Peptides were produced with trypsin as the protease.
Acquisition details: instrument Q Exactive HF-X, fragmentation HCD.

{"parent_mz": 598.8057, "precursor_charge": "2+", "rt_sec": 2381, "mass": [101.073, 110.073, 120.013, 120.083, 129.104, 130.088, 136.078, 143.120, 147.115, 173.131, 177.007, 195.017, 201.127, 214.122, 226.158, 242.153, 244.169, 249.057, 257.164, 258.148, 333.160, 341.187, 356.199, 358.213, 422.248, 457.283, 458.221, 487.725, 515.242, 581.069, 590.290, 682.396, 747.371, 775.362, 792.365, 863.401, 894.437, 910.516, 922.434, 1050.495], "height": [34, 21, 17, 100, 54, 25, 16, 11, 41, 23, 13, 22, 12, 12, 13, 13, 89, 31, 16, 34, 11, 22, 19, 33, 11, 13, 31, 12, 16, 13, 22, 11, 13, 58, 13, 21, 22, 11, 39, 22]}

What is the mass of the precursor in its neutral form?
The m/z less the proton mass (1.00728), all multiplied by 2, is 1195.597 Da.

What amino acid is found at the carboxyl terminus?
Lysine (K).

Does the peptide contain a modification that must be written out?
No.

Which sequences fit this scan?
RWDGPYFQK (prob. 0.99)

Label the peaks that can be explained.
Imm-Q (101.073), Imm-F (120.083), y1-18 (129.104), y1-17 (130.088), Imm-Y (136.078), y1 (147.115), y2-18 (257.164), y2-17 (258.148), y3 (422.248), b3 (458.221), b4 (515.242), prec-17^2 (590.290), a6 (747.371), b6 (775.362), a7 (894.437), b7 (922.434), b8 (1050.495)